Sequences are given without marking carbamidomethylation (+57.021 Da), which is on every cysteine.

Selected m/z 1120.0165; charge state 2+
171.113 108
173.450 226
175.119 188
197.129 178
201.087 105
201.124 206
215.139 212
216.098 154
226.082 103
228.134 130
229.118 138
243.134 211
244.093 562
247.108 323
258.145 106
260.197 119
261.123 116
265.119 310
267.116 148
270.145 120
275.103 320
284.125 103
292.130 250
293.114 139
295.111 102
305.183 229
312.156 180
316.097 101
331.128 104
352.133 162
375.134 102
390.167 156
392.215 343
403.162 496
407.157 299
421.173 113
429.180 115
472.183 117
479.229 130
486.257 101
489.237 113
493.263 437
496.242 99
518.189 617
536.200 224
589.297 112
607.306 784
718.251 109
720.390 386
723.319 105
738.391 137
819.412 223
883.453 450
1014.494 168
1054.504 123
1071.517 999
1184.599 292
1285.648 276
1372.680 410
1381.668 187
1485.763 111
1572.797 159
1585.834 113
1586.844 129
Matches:
1. EYQDMSLSTIGMYINTSGTK (prob. 99%)
Modifications: none
Share of listed intensity explained: 70%
Backbone bonds with an ion: 16 of 19
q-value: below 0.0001
Source protein: Autotransporter domain-containing protein (HMPREF0397_1414, D5RDX9)
Position in protein: 1877-1896
Measured neutral mass: 2238.018 Da
Order not fixed by the main ion series: E1-Y2, G18-K20
Assigned peaks: 305.183 (y3 +GTK), 392.215 (y4 +S), 493.263 (y5 +T), 607.306 (y6 +N), 720.390 (y7 +I), 883.453 (y8 +Y), 1014.494 (y9 +M), 1071.517 (y10 +G), 1184.599 (y11 +I), 1285.648 (y12 +T), 1372.680 (y13 +S), 1485.763 (y14 +L), 1572.797 (y15 +S), 293.114 (b2 +EY), 421.173 (b3 +Q), 536.200 (b4 +D), 589.297 (y6-18), 275.103 (b2-18), 403.162 (b3-18), 518.189 (b4-18), 265.119 (a2), 171.113 (int(IG)), 197.129 (int(TI-18)), 201.124 (int(SL)), 215.139 (int(TI)), 216.098 (int(NT)), 228.134 (int(IN)), 244.093 (int(QD)), 267.116 (int(MY-28)), 292.130 (int(YQ)), 295.111 (int(MY)), 352.133 (int(GMY)), 375.134 (int(QDM)), 407.157 (int(YQD))

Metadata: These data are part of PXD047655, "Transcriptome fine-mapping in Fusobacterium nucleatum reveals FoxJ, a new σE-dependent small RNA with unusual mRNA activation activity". The biological source of the sample is Fusobacterium nucleatum subsp. nucleatum ATCC 23726. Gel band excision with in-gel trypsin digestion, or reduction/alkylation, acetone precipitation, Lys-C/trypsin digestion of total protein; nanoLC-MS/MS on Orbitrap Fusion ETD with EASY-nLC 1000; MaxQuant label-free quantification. Recorded for this sample: strain: ATCC 23726; material: cells; genome: NZ_CP028109.1. The protease here was trypsin. The fragmentation method was HCD, and the measurements were made on Orbitrap Fusion.